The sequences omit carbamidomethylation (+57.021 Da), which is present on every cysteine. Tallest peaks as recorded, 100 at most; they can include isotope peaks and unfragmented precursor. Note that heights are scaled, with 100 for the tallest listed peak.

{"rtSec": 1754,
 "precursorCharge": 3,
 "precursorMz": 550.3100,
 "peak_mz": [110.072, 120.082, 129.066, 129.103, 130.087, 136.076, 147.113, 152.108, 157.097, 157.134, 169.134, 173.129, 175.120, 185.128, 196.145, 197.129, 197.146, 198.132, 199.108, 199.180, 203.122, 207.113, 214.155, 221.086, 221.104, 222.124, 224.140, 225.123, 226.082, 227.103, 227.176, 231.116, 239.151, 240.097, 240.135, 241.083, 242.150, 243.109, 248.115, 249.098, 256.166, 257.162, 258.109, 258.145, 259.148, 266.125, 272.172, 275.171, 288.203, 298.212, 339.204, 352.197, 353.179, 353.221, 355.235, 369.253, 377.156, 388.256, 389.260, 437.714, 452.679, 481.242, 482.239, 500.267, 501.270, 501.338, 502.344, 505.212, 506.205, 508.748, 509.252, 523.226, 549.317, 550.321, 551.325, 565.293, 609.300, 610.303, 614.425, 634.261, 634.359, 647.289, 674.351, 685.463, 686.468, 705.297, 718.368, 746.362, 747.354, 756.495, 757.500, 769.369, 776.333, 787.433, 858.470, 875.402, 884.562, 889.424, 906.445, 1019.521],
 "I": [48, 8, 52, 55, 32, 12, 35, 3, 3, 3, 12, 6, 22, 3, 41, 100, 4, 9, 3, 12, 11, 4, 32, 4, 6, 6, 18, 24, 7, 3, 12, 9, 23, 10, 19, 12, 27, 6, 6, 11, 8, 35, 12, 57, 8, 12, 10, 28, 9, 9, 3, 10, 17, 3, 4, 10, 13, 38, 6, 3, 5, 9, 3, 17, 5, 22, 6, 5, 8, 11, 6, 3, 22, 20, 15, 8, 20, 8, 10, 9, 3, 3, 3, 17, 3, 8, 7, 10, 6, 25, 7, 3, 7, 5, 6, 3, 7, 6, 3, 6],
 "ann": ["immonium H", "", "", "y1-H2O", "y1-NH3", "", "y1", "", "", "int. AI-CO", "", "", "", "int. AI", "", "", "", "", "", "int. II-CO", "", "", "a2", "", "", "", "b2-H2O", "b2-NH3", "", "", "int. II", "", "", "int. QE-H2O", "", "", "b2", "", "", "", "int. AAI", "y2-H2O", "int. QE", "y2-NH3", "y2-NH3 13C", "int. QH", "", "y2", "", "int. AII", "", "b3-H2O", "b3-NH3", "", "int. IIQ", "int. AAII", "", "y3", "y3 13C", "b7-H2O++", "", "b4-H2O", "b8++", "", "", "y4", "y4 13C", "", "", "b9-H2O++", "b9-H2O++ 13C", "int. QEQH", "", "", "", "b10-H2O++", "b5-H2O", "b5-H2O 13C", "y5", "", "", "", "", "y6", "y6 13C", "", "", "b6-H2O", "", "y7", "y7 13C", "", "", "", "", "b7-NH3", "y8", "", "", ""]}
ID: QIQEQHQAAIIIQK as its M+1 isotope
Confidence: 0.90
Alternatives: none
Mods: none; Monoisotopic mass: 1646.9104 Da; Share of listed intensity explained: 55%; Taxon: Homo sapiens; Measured neutral mass: 1647.908 Da (M+1 peak); Stretches of unproven order: Q1-I2, Q3-H6

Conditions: Species: Homo sapiens. The peptides come from proteins digested with trypsin. The fragments were produced by HCD.